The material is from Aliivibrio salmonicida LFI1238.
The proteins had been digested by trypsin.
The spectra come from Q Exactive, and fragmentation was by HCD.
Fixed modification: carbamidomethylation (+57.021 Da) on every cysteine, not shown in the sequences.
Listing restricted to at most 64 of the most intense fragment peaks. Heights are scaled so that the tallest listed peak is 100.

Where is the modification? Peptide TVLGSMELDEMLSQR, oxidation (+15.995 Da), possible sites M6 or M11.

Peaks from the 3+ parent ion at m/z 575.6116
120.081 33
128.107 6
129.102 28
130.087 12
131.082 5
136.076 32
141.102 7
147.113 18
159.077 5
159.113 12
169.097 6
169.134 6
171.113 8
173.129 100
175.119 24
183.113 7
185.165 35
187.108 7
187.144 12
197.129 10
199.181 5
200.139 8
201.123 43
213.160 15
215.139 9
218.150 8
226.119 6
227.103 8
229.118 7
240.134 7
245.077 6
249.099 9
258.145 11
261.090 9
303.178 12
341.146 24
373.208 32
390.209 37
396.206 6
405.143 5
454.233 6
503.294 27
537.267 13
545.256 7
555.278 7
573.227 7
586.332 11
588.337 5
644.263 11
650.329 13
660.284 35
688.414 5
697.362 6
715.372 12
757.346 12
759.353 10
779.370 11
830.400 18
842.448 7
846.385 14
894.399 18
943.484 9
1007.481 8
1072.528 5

M11 is the modified position, so the peptide reads TVLGSMELDEM[+15.9949]LSQR. Compatible with y(5) at 650.329, y(6) at 779.370 and y(7) at 894.399: M11. Not compatible: M6.

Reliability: almost certain, 99%
Peaks accounted for: a(2) at 173.129; y(1) at 175.119; b(2)-H2O at 183.113; b(2) at 201.123; LGS-H2O internal at 240.134; LGS internal at 258.145; y(2) at 303.178; y(3) at 390.209; GSME internal at 405.143; y(4) at 503.294; y(5)-CH4SO at 586.332; y(5) at 650.329; y(6)-CH4SO at 715.372; y(6) at 779.370; y(7)-CH4SO at 830.400; y(7) at 894.399; y(8)-CH4SO at 943.484; y(8) at 1007.481; y(9)-CH4SO at 1072.528